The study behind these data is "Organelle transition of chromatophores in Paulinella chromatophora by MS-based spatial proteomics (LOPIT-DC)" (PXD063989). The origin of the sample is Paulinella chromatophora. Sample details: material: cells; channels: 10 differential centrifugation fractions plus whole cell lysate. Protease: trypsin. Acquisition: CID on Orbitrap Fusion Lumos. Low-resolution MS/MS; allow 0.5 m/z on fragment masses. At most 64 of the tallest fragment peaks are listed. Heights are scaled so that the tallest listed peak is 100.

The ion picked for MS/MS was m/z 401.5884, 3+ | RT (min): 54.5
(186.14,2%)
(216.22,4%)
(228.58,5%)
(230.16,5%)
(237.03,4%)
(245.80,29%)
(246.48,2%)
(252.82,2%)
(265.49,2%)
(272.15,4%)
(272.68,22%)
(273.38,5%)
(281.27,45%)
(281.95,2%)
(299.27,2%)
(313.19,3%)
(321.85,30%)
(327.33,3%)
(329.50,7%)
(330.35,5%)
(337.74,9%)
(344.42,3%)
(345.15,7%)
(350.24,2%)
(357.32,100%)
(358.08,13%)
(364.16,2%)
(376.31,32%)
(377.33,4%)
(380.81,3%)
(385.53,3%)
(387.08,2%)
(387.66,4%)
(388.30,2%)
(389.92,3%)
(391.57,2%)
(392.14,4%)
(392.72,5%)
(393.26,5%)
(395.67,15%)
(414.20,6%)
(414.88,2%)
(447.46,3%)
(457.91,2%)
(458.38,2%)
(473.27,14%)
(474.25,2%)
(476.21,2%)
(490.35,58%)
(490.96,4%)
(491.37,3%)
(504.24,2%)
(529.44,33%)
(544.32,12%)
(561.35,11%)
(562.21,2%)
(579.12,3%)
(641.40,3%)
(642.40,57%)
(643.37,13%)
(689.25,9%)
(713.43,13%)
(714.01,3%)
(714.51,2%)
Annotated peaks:
y2 2+	245.80
y3 2+	281.27
b4 2+	321.85
y4 2+	337.74
b1	345.15
b5 2+	357.32
y1	376.31
y1 isotope	377.33
parent-H2O 3+	395.67
b6 2+	414.20
y2-NH3	473.27
y2-NH3 isotope	474.25
y2	490.35
b3	529.44
y3-NH3	544.32
y3	561.35
y3 isotope	562.21
b4	642.40
b4 isotope	643.37
b5	713.43
Match: (tmt)-DLALANK(tmt) (prob. 99%)
Modifications: a TMT 6/10/11-plex tag on the N-terminus and a TMT 6/10/11-plex tag on K7 | Formula: C48[13C]8H97N11[15N]2O15 | Calculated monoisotopic mass: 1201.7436 Da | Error: -0.2 ppm | Backbone bonds with an ion: 5 of 6 | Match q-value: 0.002